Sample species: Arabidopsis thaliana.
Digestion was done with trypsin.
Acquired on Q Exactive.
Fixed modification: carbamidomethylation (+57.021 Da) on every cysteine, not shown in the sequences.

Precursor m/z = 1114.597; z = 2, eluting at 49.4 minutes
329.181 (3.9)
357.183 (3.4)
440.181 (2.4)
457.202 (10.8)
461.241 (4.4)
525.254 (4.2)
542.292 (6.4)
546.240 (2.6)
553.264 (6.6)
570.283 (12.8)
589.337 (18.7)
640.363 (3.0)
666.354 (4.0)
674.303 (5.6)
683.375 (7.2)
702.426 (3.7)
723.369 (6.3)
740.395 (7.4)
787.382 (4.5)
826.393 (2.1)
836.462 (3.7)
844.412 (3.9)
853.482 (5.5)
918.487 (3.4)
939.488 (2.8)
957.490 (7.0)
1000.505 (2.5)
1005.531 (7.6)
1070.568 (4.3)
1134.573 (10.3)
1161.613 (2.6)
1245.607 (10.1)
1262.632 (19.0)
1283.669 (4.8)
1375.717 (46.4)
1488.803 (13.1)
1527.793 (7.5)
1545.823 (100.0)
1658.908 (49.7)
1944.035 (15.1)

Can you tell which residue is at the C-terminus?
Phenylalanine, written F.

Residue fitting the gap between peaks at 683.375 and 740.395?
For a gap of 57.020, the match is glycine (G), with residue mass 57.021.

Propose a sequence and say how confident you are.
NVAGDIIGIIQESSEIKPTPF
Confidence: 99%
Not ruled out: none

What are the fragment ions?
461.241  y4
589.337  y5
702.426  y6
1005.531  y9
1134.573  y10
1262.632  y11
1375.717  y12
1488.803  y13
1545.823  y14
1658.908  y15
1944.035  y18
457.202  b5
683.375  b7
740.395  b8
853.482  b9
1245.607  y11-NH3
440.181  b5-NH3
553.264  b6-NH3
666.354  b7-NH3
723.369  b8-NH3
836.462  b9-NH3

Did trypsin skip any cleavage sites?
Count: 0.